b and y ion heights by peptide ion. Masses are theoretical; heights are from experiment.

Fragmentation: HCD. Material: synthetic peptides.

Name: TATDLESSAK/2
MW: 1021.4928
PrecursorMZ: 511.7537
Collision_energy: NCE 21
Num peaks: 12
147.113 8 y1
173.092 63 b2
274.140 7 b3
389.167 7 b4
392.214 6 y4
425.711 23 y8(2+)
461.230 3 y9(2+)
521.257 15 y5
634.341 15 y6
749.368 21 y7
850.415 100 y8
921.452 5 y9

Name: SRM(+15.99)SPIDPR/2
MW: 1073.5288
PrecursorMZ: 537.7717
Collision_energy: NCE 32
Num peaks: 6
175.119 6 y1
244.140 1 b2
272.172 100 y2
391.176 1 b3
597.336 1 y5
803.372 45 b7

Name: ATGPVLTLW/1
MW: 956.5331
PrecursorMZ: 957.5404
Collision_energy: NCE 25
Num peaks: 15
173.092 1 b2
205.097 4 y1
230.114 1 b3
318.181 10 y2
327.166 2 b4
419.229 4 y3
426.235 37 b5
532.313 26 y4
539.319 94 b6
631.381 1 y5
640.366 69 b7
728.434 19 y6
753.451 100 b8
785.456 30 y7
886.503 2 y8

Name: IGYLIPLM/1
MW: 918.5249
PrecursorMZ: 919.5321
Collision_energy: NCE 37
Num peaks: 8
150.058 2 y1
171.113 5 b2
263.142 12 y2
334.176 100 b3
360.195 14 y3
447.260 7 b4
473.279 1 y4
806.448 1 y7

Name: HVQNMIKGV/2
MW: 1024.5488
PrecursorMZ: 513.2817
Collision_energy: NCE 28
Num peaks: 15
118.086 4 y1
175.108 7 y2
237.135 44 b2
303.203 53 y3
365.193 6 b3
416.287 7 y4
426.231 5 b7(2+)
454.742 27 b8(2+)
479.236 21 b4
610.277 60 b5
661.370 4 y6
723.361 100 b6
789.429 26 y7
851.456 8 b7
888.497 15 y8

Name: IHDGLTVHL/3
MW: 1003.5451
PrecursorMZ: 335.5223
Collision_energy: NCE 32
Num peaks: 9
132.102 8 y1
183.592 2 b3(2+)
251.150 82 b2
269.161 100 y2
366.177 3 b3
368.229 18 y3
423.199 43 b4
469.277 16 y4
536.283 5 b5

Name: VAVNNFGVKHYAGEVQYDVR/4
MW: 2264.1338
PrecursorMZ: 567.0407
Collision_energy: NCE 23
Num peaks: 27
171.113 35 b2
175.119 6 y1
270.181 2 b3
274.187 17 y2
276.642 9 y4(2+)
340.672 8 y5(2+)
389.214 25 y3
390.206 8 y6(2+)
434.231 2 b12(3+)
496.253 15 b14(3+)
498.267 3 b5
529.276 9 b15(3+)
552.278 100 y4
571.962 14 b16(3+)
665.994 17 y17(3+)
679.354 3 b13(2+)
680.336 47 y5
699.017 83 y18(3+)
722.696 72 y19(3+)
743.875 65 b14(2+)
779.405 10 y6
793.410 39 b15(2+)
801.425 3 b8
810.910 6 y14(2+)
857.439 20 b16(2+)
965.469 4 y8
998.487 2 y17(2+)

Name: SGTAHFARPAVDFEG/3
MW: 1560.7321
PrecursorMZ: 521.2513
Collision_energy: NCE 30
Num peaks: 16
205.082 2 y2
246.108 1 b3
317.146 1 b4
414.709 1 b8(2+)
454.204 4 b5
463.236 1 b9(2+)
498.754 5 b10(2+)
548.288 6 b11(2+)
601.273 3 b6
605.802 100 b12(2+)
672.310 1 b7
679.336 36 b13(2+)
743.857 11 b14(2+)
828.411 3 b8
996.501 1 b10
1210.596 4 b12

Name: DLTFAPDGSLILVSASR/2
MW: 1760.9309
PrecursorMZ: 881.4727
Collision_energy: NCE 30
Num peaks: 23
175.119 1 y1
229.118 9 b2
262.151 2 y2
330.166 16 b3
333.188 2 y3
420.220 11 y4
477.234 4 b4
519.289 5 y5
548.271 9 b5
607.841 17 y12(2+)
632.373 10 y6
643.359 7 y13(2+)
645.324 1 b6
745.457 6 y7
858.541 3 y8
945.573 2 y9
1002.594 11 y10
1017.489 1 b10
1117.621 5 y11
1214.674 100 y12
1285.711 17 y13
1432.779 5 y14
1533.827 1 y15

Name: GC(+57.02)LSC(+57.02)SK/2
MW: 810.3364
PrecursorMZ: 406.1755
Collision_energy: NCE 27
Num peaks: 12
147.113 4 y1
218.059 42 b2
234.145 11 y2
241.107 1 y4(2+)
297.649 1 y5(2+)
331.143 2 b3
377.665 9 y6(2+)
394.175 14 y3
418.175 1 b4
481.208 63 y4
594.292 100 y5
754.322 1 y6

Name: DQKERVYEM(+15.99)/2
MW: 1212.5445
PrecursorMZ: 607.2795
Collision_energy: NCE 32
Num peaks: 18
166.053 100 y1
244.093 33 b2
295.096 18 y2
329.169 3 b5(2+)
372.188 3 b3
458.159 12 y3
460.235 7 b7(2+)
485.737 34 y7(2+)
501.230 9 b4
524.757 25 b8(2+)
549.766 22 y8(2+)
657.331 20 b5
713.329 19 y5
756.400 25 b6
842.371 66 y6
919.463 39 b7
970.466 67 y7
1048.506 46 b8

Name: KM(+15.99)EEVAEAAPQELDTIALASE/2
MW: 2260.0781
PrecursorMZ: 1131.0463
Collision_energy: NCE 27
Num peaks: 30
148.060 3 y1
235.092 19 y2
276.138 1 b2
306.130 10 y3
405.180 2 b3
419.214 9 y4
490.251 14 y5
534.223 6 b4
603.335 4 y6
633.291 22 b5
665.303 9 b12(2+)
704.328 18 b6
721.845 9 b13(2+)
819.409 1 y8
829.883 38 b15(2+)
833.371 21 b7
886.425 29 b16(2+)
904.408 37 b8
921.943 41 b17(2+)
932.494 1 y9
975.445 100 b9
978.485 16 b18(2+)
1014.004 10 b19(2+)
1057.520 3 b20(2+)
1072.498 2 b10
1200.557 4 b11
1286.647 18 y12
1329.599 4 b12
1357.685 2 y13
1442.683 2 b13